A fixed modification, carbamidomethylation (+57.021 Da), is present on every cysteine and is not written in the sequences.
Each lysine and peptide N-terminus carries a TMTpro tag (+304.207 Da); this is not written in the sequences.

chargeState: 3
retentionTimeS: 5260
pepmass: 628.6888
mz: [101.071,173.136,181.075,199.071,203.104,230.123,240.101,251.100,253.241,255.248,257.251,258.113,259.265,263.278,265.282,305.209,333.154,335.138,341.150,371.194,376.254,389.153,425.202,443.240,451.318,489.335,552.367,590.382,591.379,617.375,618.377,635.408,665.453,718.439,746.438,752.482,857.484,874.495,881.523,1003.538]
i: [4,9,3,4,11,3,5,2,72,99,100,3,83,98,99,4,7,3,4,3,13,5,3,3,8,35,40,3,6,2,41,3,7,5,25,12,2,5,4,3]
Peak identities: 451.318: y1 +K, 552.367: y2 +T, 665.453: y3 +I, 752.482: y4 +S, 881.523: y5 +E, 376.254: b1 +A, 489.335: b2 +L, 618.377: b3 +E, 746.438: b4 +Q, 874.495: b5 +Q, 1003.538: b6 +E, 590.382: a3, 718.439: a4, 371.194: int LEQ, 101.071: imm. Q
Interpretation: ALEQQEESITK
Match probability: 0.99
Monoisotopic mass: 1883.0497 Da
Precursor error: -2.7 ppm
Matched intensity: 25%
Cleavages seen: 10 of 10
From protein: PRA1 family protein (Arl6ip5, G3GS61)
Residues: 168-178
Species: Cricetulus griseus
Precursor neutral mass: 1883.045 Da
Specificity: one end was not made by the enzyme

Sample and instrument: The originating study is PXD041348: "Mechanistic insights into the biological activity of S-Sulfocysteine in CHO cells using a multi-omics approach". This sample is of Cricetulus griseus origin. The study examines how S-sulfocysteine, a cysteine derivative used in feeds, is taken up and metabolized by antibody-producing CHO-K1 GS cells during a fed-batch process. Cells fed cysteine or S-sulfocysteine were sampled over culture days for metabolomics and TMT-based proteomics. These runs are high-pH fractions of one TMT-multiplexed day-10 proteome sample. Experimental condition: run type: fraction series; strain: CHO-K1 GS; material: cells; extract: tryptic peptides, high pH reversed-phase fraction; fraction: fraction 1. The proteins were cleaved with trypsin. Acquired on timsTOF Pro.